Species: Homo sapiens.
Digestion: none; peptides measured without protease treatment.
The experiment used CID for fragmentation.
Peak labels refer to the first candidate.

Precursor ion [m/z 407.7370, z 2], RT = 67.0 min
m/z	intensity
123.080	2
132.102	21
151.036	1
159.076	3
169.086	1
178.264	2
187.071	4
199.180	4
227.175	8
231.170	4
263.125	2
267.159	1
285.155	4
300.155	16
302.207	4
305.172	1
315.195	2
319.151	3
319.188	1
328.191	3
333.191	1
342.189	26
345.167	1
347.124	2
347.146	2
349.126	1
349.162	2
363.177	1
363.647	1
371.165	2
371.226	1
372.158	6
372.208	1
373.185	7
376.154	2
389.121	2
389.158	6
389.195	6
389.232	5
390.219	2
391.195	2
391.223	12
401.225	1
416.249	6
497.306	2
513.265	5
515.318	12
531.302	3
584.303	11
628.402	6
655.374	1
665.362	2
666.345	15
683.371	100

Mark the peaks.
132.102 y1; 159.076 a2; 187.071 b2; 231.170 y2; 285.155 internal-VNA; 300.155 b3; 302.207 y3; 416.249 y4; 513.265 b5; 515.318 y5; 584.303 b6; 628.402 y6; 655.374 a7; 665.362 b7-H2O; 666.345 b7-NH3; 683.371 b7

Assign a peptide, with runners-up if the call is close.
DALVNAVI - near certain

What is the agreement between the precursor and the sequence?
m/z (calc) = 407.7371; error = -0.2 ppm.

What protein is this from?
Protein transport protein Sec24A (SEC24A, O95486), residues 865 to 872.

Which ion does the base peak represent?
The signal at m/z 683.371 corresponds to b7, namely the first 7 residues (DALVNAV), charge 1+.

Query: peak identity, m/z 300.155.
What appears at m/z 300.155 is b3, namely the first 3 residues (DAL), charge 1+.